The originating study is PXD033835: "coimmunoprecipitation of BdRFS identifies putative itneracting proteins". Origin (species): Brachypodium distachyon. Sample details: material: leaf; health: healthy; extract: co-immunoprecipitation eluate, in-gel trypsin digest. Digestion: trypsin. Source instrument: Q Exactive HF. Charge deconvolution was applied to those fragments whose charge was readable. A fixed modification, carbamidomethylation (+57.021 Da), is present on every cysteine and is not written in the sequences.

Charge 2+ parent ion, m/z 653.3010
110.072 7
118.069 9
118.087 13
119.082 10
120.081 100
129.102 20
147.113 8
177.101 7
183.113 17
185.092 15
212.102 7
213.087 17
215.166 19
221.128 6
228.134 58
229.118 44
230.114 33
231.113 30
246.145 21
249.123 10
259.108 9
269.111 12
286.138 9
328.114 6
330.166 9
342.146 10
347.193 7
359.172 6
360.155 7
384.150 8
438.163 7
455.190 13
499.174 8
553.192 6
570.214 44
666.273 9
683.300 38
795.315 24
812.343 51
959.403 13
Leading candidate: DPDGNALEFTQV
Chance of being right: 0.99
Next best: -
PTMs: none
Calculated mass: 1304.5885 Da
Cleavages seen: 9 of 11
Protein: VOC domain-containing protein (LOC100834312, I1HL59)
Location: 188-199
Observed mass: 1304.587 Da
Order not fixed by the main ion series: D1-P2, G4-N5
Assigned peaks:
110.072 7 unknown
118.069 9 unknown
118.087 13 y(1)
119.082 10 unknown
120.081 100 Imm-F
129.102 20 unknown
147.113 8 unknown
177.101 7 unknown
183.113 17 unknown
185.092 15 a(2)
212.102 7 internal-TQ-H2O
213.087 17 b(2)
215.166 19 unknown
221.128 6 internal-FT-CO
228.134 58 y(2)-H2O
229.118 44 y(2)-NH3
230.114 33 internal-TQ
231.113 30 internal-FT-H2O
246.145 21 y(2)
249.123 10 internal-FT
259.108 9 unknown
269.111 12 unknown
286.138 9 unknown
328.114 6 b(3)
330.166 9 y(3)-NH3
342.146 10 unknown
347.193 7 y(3)
359.172 6 unknown
360.155 7 unknown
384.150 8 internal-PDGN
438.163 7 unknown
455.190 13 internal-PDGNA
499.174 8 b(5)
553.192 6 b(6)-NH3
570.214 44 b(6)
666.273 9 b(7)-NH3
683.300 38 b(7)
795.315 24 b(8)-NH3
812.343 51 b(8)
959.403 13 b(9)